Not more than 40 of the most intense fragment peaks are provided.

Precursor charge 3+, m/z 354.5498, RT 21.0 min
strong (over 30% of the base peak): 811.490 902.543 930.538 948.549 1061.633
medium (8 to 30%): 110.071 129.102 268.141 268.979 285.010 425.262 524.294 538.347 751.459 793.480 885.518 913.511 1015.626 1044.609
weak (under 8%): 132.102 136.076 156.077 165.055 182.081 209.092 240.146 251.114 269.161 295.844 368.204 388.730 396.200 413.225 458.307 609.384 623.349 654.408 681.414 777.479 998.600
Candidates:
* [-17.0265]-QRAGKIRHL 99%
Share of listed intensity explained: 44%; Taxon: Homo sapiens; Neutral mass: 1060.628 Da; Order not shown by the fragments: Q1-R2, A3-G4
Interpreted peaks: 110.071 = immonium H, 132.102 = y1, 240.146 = a2, 251.114 = b2-NH3, 268.141 = b2, 269.161 = y2, 368.204 = a4, 388.730 = b7-NH3(2+), 396.200 = b4, 425.262 = y3, 524.294 = b5, 538.347 = y4, 777.479 = y7-NH3, 793.480 = b7, 902.543 = a8, 913.511 = b8-NH3, 930.538 = b8, 1061.633 = precursor

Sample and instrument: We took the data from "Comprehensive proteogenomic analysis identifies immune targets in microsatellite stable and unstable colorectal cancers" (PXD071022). Derived from Homo sapiens. The samples were not digested with a protease. Source instrument: Orbitrap Ascend.